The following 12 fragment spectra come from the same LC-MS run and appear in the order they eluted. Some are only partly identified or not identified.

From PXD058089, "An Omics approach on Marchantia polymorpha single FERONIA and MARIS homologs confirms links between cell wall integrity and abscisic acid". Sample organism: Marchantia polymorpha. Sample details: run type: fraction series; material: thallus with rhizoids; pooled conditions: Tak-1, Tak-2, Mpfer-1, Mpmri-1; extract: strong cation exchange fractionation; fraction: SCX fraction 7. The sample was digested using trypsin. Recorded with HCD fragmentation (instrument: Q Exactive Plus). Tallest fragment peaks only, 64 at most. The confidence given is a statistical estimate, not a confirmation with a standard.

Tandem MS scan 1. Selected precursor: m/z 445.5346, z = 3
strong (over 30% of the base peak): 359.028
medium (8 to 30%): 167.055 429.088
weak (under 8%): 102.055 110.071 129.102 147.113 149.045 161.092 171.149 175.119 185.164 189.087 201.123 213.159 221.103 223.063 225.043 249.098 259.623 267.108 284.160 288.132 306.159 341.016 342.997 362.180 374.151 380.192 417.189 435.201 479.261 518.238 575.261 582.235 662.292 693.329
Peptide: EHLVESGM(+15.99)EMR as its M+1 isotope
How sure: secure, 99%
Runners-up: none in contention
Peak identities: 175.119 -> y1; 306.159 -> y2; 435.201 -> y3; 582.235 -> y4; 267.108 -> b2; 380.192 -> b3; 479.261 -> b4; 417.189 -> y3-H2O; 518.238 -> y4-CH4SO; 575.261 -> y5-CH4SO; 662.292 -> y6-CH4SO; 249.098 -> b2-H2O; 362.180 -> b3-H2O; 102.055 -> a1; 110.071 -> imm(H)

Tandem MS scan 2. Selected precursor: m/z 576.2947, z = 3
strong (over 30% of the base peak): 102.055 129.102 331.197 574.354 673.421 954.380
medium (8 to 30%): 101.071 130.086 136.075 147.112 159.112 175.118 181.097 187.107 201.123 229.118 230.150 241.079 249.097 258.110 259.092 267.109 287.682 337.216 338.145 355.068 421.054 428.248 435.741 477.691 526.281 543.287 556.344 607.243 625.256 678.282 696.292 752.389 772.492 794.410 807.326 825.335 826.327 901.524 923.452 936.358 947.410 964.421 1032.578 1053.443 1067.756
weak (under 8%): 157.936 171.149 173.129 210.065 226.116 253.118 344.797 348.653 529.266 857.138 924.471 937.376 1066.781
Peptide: EHAGETAEEVVPTTKK as its M+1 isotope
How sure: secure, 99%
Runners-up: none in contention
Peak identities: 147.112 -> y1; 574.354 -> y5; 287.682 -> y5++; 673.421 -> y6; 337.216 -> y6++; 772.492 -> y7; 901.524 -> y8; 267.109 -> b2; 338.145 -> b3; 625.256 -> b6; 696.292 -> b7; 348.653 -> b7++; 825.335 -> b8; 954.380 -> b9; 477.691 -> b9++; 1053.443 -> b10; 129.102 -> y1-H2O; 130.086 -> y1-NH3; 230.150 -> y4-H2O++; 556.344 -> y5-H2O; 249.097 -> b2-H2O; 607.243 -> b6-H2O; 678.282 -> b7-H2O; 807.326 -> b8-H2O; 936.358 -> b9-H2O; 102.055 -> a1; 201.123 -> EV-CO internal; 229.118 -> EV internal; 241.079 -> EE-H2O internal; 258.110 -> AGE internal; 259.092 -> EE internal; 331.197 -> TTK internal; 428.248 -> PTTK internal

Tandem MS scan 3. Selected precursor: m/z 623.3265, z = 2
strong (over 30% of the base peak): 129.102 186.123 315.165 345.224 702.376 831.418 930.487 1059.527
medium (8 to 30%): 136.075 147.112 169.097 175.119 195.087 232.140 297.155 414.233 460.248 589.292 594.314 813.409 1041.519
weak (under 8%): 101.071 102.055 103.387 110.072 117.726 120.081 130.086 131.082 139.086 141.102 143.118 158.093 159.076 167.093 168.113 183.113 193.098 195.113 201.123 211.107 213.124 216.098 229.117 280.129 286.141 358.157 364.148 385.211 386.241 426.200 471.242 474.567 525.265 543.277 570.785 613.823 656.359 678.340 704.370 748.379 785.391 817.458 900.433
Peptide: GKEVEIEDIGR as its M+1 isotope
How sure: secure, 99%
Runners-up: none in contention
Peak identities: 175.119 -> y1; 232.140 -> y2; 345.224 -> y3; 460.248 -> y4; 589.292 -> y5; 702.376 -> y6; 831.418 -> y7; 930.487 -> y8; 1059.527 -> y9; 594.314 -> y10++; 186.123 -> b2; 315.165 -> b3; 414.233 -> b4; 543.277 -> b5; 656.359 -> b6; 900.433 -> b8; 158.093 -> y1-NH3; 286.141 -> y5-H2O++; 813.409 -> y7-H2O; 1041.519 -> y9-H2O; 168.113 -> b2-H2O; 169.097 -> b2-NH3; 297.155 -> b3-H2O; 525.265 -> b5-H2O; 386.241 -> a4; 613.823 -> prec-H2O++; 201.123 -> EV-CO internal; 211.107 -> EV-H2O internal; 229.117 -> EV internal; 358.157 -> EVE internal; 471.242 -> EVEI internal; 102.055 -> imm(E)

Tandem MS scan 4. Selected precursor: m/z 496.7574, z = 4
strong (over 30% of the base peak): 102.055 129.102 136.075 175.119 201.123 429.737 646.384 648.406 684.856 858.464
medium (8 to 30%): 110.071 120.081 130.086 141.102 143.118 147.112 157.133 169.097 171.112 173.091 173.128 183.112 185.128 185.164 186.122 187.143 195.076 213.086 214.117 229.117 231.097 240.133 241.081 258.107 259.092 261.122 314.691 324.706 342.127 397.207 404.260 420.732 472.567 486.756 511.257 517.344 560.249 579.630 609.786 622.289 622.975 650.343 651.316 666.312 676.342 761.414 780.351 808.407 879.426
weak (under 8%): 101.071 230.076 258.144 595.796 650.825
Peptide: VEEEKPALDNPDEITKR as its M+1 isotope
How sure: secure, 99%
Runners-up: none in contention
Peak identities: 175.119 -> y1; 404.260 -> y3; 517.344 -> y4; 646.384 -> y5; 761.414 -> y6; 858.464 -> y7; 429.737 -> y7++; 486.756 -> y8++; 684.856 -> y12++; 229.117 -> b2; 314.691 -> y5-H2O++; 420.732 -> y7-H2O++; 676.342 -> y12-NH3++; 201.123 -> a2; 342.127 -> PDE internal; 397.207 -> PALD internal; 102.055 -> imm(E)

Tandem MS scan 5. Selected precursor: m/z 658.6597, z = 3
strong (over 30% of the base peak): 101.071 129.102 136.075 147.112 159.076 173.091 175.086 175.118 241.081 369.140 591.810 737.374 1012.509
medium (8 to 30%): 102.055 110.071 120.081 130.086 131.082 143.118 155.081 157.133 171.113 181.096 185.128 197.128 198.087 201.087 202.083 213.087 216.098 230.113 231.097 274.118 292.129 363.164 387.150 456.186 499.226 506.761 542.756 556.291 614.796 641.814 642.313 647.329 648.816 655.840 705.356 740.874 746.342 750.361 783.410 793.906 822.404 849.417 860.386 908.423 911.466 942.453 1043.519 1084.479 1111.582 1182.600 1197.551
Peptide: EEQLYQAVTQSNHQAVK as its M+1 isotope
How sure: probable, 90%
Runners-up: none in contention
Peak identities: 147.112 -> y1; 783.410 -> y7; 911.466 -> y8; 1012.509 -> y9; 506.761 -> y9++; 1111.582 -> y10; 556.291 -> y10++; 1182.600 -> y11; 591.810 -> y11++; 655.840 -> y12++; 737.374 -> y13++; 793.906 -> y14++; 387.150 -> b3; 129.102 -> y1-H2O; 130.086 -> y1-NH3; 647.329 -> y12-NH3++; 849.417 -> y15-NH3++; 241.081 -> b2-H2O; 369.140 -> b3-H2O; 102.055 -> a1; 231.097 -> a2; 143.118 -> AV-CO internal; 171.113 -> AV internal; 198.087 -> QS-H2O internal; 202.083 -> SN internal; 216.098 -> QS internal; 230.113 -> TQ internal; 292.129 -> YQ internal; 363.164 -> YQA internal; 101.071 -> imm(Q); 110.071 -> imm(H); 136.075 -> imm(Y)

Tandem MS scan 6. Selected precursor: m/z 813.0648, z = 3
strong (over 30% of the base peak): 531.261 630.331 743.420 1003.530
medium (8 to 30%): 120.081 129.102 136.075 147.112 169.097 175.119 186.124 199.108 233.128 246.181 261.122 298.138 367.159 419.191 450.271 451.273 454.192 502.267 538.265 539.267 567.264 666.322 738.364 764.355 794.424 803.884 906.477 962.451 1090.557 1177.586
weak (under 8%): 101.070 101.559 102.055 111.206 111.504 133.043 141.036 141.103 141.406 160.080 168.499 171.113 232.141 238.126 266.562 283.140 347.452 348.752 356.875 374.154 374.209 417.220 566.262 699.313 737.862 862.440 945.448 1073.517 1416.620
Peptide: TKEQNYPTPAESSPYLVNGQGR as its M+1 isotope
How sure: secure, 99%
Runners-up: none in contention
Peak identities: 175.119 -> y1; 232.141 -> y2; 417.220 -> y4; 531.261 -> y5; 630.331 -> y6; 743.420 -> y7; 906.477 -> y8; 1003.530 -> y9; 502.267 -> y9++; 1090.557 -> y10; 1177.586 -> y11; 737.862 -> y14++; 764.355 -> b6; 962.451 -> b8; 1416.620 -> b13-NH3; 141.103 -> PA-CO internal; 169.097 -> PA internal; 171.113 -> PT-CO internal; 199.108 -> PT internal; 233.128 -> YP-CO internal; 261.122 -> YP internal; 298.138 -> PAE internal; 374.209 -> PYL internal; 101.070 -> imm(Q); 102.055 -> imm(E); 136.075 -> imm(Y); 738.364 -> y14++ isotope

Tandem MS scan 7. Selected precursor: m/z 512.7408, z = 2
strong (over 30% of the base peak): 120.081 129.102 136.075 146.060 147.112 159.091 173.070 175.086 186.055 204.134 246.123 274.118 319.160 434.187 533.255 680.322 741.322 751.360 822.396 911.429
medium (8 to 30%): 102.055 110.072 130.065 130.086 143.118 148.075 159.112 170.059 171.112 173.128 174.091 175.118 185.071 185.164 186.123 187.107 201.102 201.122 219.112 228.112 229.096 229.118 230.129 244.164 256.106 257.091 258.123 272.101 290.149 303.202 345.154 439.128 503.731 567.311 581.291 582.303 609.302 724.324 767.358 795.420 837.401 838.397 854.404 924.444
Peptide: W(+15.99)AAFVDDGK
How sure: favoured, 75%
Runners-up: none in contention
Peak identities: 147.112 -> y1; 204.134 -> y2; 319.160 -> y3; 434.187 -> y4; 533.255 -> y5; 680.322 -> y6; 751.360 -> y7; 822.396 -> y8; 274.118 -> b2; 345.154 -> b3; 129.102 -> y1-H2O; 130.086 -> y1-NH3; 186.123 -> y2-H2O; 187.107 -> y2-NH3; 258.123 -> y5-H2O++; 256.106 -> b2-H2O; 175.086 -> a1; 246.123 -> a2; 503.731 -> prec-H2O++; 219.112 -> AF internal; 290.149 -> AAF internal; 120.081 -> imm(F); 159.091 -> imm(W)

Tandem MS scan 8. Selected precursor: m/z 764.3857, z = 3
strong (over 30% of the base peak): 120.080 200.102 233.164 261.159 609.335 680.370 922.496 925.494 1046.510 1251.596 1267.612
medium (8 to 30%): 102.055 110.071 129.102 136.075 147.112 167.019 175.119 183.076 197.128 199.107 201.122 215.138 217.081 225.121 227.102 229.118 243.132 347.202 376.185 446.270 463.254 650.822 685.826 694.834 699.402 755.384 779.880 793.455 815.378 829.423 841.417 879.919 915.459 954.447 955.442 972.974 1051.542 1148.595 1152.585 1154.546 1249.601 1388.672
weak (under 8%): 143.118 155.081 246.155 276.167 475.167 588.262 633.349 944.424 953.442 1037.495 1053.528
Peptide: AKVEAMC(+57.02)PGVVSC(+57.02)ADILALSAK as its M+1 isotope
How sure: uncertain, 40%
Runners-up: none in contention
Peak identities: 147.112 -> y1; 1148.595 -> y11; 944.424 -> b9; 129.102 -> y1-H2O; 201.122 -> y2-NH3; 1037.495 -> y20-NH3++; 102.055 -> imm(E)

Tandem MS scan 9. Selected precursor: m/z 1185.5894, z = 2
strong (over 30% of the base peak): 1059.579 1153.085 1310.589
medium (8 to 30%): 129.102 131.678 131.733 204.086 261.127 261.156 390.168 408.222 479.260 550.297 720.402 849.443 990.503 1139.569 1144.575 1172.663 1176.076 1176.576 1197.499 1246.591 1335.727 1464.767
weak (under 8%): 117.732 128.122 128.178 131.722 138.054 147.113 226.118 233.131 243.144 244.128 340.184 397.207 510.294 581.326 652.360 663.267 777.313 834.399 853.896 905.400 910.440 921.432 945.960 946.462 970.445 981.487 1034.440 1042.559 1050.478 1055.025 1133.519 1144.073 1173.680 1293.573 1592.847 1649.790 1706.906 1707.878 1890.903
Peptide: M(+15.99)LESGENKEYLPIEGLAAFNK as its M+1 isotope
How sure: secure, 99%
Runners-up: none in contention
Peak identities: 147.113 -> y1; 261.156 -> y2; 408.222 -> y3; 479.260 -> y4; 550.297 -> y5; 720.402 -> y7; 849.443 -> y8; 1059.579 -> y10; 1172.663 -> y11; 1335.727 -> y12; 1464.767 -> y13; 1706.906 -> y15; 990.503 -> y18++; 261.127 -> b2; 390.168 -> b3; 663.267 -> b6; 777.313 -> b7; 905.400 -> b8; 1034.440 -> b9; 1197.499 -> b10; 1310.589 -> b11; 853.896 -> b15++; 910.440 -> b16++; 1890.903 -> b17; 945.960 -> b17++; 129.102 -> y1-H2O; 243.144 -> y2-H2O; 244.128 -> y2-NH3; 1042.559 -> y10-NH3; 970.445 -> b9-CH4SO; 1246.591 -> b11-CH4SO; 1293.573 -> b11-NH3; 233.131 -> a2; 1153.085 -> prec-CH4SO++; 1176.076 -> prec-H2O++; 1176.576 -> prec-NH3++; 340.184 -> PIE internal; 397.207 -> PIEG internal; 510.294 -> PIEGL internal; 581.326 -> PIEGLA internal; 946.462 -> b17++ isotope

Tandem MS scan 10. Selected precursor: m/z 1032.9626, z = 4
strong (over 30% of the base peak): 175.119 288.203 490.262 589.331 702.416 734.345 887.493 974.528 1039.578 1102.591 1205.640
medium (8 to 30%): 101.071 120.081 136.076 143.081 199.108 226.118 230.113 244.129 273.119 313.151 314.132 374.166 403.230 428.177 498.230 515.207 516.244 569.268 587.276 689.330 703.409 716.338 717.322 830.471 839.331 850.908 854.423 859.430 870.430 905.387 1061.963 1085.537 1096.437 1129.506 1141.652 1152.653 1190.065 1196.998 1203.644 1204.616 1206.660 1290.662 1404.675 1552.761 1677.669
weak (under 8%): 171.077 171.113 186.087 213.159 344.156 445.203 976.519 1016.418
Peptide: AATSGQAFPQAVFDHWEM(+15.99)MSSDPTDNSTQSGQIVSDIR as its M+1 isotope
How sure: uncertain, 60%
Runners-up: AATSGQAFPQ(+0.98)AVFDHWEMM(+15.99)SSDPTDNSTQSGQIVSDIR (outside chance, 10%); AATSGQAFPQ(+0.98)AVFDHWEM(+15.99)MSSDPTDNSTQSGQIVSDIR (outside chance, 10%)
Peak identities, taking the likeliest candidate: 175.119 -> y1; 288.203 -> y2; 403.230 -> y3; 490.262 -> y4; 589.331 -> y5; 702.416 -> y6; 830.471 -> y7; 887.493 -> y8; 974.528 -> y9; 1102.591 -> y10; 1203.644 -> y11; 1290.662 -> y12; 859.430 -> y16++; 143.081 -> b2; 244.129 -> b3; 516.244 -> b6; 587.276 -> b7; 734.345 -> b8; 850.908 -> y16-NH3++; 226.118 -> b3-H2O; 313.151 -> b4-H2O; 498.230 -> b6-H2O; 569.268 -> b7-H2O; 716.338 -> b8-H2O; 717.322 -> b8-NH3; 1196.998 -> b22-H2O++; 171.113 -> AV internal; 186.087 -> GQ internal; 199.108 -> PT internal; 213.159 -> IV internal; 230.113 -> TQ internal; 273.119 -> SGQ internal; 314.132 -> DPT internal; 344.156 -> SGQA internal; 374.166 -> TSGQ internal; 428.177 -> PTDN internal; 515.207 -> PTDNS internal; 101.071 -> imm(Q); 120.081 -> imm(F)

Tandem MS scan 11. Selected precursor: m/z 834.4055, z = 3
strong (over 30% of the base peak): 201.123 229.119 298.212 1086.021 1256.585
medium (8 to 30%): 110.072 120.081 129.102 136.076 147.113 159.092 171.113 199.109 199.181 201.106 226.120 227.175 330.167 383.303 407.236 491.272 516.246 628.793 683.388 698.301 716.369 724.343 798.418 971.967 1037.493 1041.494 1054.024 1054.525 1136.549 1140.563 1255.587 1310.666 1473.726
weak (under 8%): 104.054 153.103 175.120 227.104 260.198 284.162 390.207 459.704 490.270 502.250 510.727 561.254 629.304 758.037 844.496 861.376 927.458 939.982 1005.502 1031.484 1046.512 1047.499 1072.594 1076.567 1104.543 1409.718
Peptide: DITPMGGFAHYGIVNEDYLM(+15.99)IK as its M+1 isotope
How sure: secure, 99%
Runners-up: none in contention
Peak identities: 147.113 -> y1; 260.198 -> y2; 407.236 -> y3; 683.388 -> y5; 798.418 -> y6; 927.458 -> y7; 1041.494 -> y8; 1140.563 -> y9; 1310.666 -> y11; 1473.726 -> y12; 971.967 -> y17++; 1037.493 -> y18++; 1086.021 -> y19++; 1136.549 -> y20++; 758.037 -> y20+++; 229.119 -> b2; 330.167 -> b3; 1047.499 -> b19++; 129.102 -> y1-H2O; 390.207 -> y3-NH3; 1076.567 -> y9-CH4SO; 939.982 -> y17-CH4SO++; 1005.502 -> y18-CH4SO++; 1054.024 -> y19-CH4SO++; 1104.543 -> y20-CH4SO++; 201.123 -> a2; 171.113 -> GI internal; 199.109 -> TP internal; 561.254 -> PMGGFA internal; 104.054 -> imm(M); 110.072 -> imm(H); 120.081 -> imm(F); 136.076 -> imm(Y); 1054.525 -> y19-CH4SO++ isotope

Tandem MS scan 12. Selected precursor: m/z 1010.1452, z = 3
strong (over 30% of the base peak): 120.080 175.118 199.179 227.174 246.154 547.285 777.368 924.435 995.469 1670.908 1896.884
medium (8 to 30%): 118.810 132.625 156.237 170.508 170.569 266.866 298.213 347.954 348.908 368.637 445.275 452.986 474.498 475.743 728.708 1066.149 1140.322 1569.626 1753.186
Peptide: LIAFYDDNHISIDGDTEIAFTESVDAR as its M+1 isotope
How sure: probable, 85%
Runners-up: none in contention
Peak identities: 175.118 -> y1; 246.154 -> y2; 547.285 -> y5; 777.368 -> y7; 924.435 -> y8; 995.469 -> y9; 227.174 -> b2; 298.213 -> b3; 445.275 -> b4; 199.179 -> a2; 120.080 -> imm(F)